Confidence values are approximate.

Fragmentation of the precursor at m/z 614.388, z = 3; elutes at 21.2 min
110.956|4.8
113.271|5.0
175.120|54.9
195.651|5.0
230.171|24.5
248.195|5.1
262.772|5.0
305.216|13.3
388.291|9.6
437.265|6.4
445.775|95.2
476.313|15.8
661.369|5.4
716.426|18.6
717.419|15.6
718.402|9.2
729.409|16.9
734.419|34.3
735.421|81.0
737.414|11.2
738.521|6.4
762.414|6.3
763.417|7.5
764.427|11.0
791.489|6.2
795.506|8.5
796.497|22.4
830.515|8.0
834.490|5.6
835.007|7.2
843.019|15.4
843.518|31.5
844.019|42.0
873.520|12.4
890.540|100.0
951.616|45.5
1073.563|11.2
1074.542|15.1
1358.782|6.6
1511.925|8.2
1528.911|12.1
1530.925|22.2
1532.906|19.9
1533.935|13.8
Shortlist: {"(+304.21)-K(+304.21)VDPAK(+304.21)DR": "85%"}
Modified residues: a TMTpro tag on the N-terminus, a TMTpro tag on K1 and a TMTpro tag on K6
Theoretical neutral mass: 1840.1352 Da
Backbone bonds with an ion: 2 of 7
Measured neutral mass: 1840.142 Da
Explained peaks: {"175.120": "y1", "890.540": "y5", "445.775": "y5^2", "951.616": "b3", "476.313": "b3^2", "873.520": "y5-NH3", "437.265": "y5-NH3^2", "716.426": "int DPAK(+304.21)", "305.216": "whole tag"}

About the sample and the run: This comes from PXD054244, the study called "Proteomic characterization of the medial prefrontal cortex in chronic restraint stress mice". The biological material was derived from Mus musculus. The sample: material: medial prefrontal cortex. The peptides come from proteins digested with trypsin. Spectra were acquired on Orbitrap Fusion Lumos.